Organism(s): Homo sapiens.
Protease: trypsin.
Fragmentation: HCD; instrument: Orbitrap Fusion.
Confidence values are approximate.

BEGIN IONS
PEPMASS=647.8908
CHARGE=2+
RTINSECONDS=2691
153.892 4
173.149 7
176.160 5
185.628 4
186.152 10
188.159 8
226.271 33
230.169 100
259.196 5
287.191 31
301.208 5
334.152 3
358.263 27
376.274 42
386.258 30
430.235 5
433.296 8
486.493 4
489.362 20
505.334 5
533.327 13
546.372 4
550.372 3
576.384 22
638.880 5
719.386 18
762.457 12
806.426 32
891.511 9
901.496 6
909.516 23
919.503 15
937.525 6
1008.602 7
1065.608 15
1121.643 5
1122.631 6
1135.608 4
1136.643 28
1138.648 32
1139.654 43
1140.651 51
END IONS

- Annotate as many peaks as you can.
  230.169 whole tag, 259.196 a1, 287.191 b1, 358.263 a2, 376.274 y1, 386.258 b2, 489.362 y2, 505.334 a3, 533.327 b3, 576.384 y3, 638.880 p-H2O²⁺, 719.386 b5, 762.457 y5, 806.426 b6, 891.511 y6-H2O, 901.496 b7-H2O, 909.516 y6, 919.503 b7, 1008.602 y7

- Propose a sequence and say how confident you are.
  [TMT6plex]-GVFDASLK[TMT6plex] - 0.99